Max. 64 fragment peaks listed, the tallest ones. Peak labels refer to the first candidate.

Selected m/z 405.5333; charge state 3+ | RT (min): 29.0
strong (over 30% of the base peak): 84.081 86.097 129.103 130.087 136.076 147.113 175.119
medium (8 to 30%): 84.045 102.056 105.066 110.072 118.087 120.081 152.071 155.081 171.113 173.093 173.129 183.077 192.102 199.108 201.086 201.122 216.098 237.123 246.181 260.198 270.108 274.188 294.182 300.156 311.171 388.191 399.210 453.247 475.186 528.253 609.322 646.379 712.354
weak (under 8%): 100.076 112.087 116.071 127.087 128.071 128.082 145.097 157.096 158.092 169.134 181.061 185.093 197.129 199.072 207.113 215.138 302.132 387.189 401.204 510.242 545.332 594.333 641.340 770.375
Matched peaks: imm(E-H2O) = 84.045; imm(L/I) = 86.097; imm(E) = 102.056; imm(H) = 110.072; imm(R-NH3) = 112.087; y1-NH3+ = 158.092; a2+ = 169.134; y1+ = 175.119; b2+ = 197.129; y3+ = 399.210; int. PTM(+15.99)E = 475.186; y4-H2O+ = 510.242; y4+ = 528.253; y5+ = 641.340; y6+ = 770.375
Matches:
1. VPTM(+15.99)EIESHR | near certain, 99%
Chemical formula: C50H83N15O18S; Matched intensity: 25%; Bond coverage: 6 of 9; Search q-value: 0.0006; Source protein: Dynein heavy chain, cytoplasmic (dhc-1, Q19020); Taxon: Caenorhabditis elegans; Stretches of unproven order: V1-P2, T3-M4, S8-H9

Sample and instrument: Species in the dataset: Caenorhabditis elegans and Homo sapiens. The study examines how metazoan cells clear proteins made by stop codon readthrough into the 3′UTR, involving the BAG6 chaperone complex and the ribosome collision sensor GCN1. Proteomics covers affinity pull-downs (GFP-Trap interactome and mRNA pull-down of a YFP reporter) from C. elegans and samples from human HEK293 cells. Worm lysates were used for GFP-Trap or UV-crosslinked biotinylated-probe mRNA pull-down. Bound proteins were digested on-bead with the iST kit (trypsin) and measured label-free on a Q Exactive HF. The enzyme used for digestion was trypsin. Acquisition: HCD on Q Exactive HF.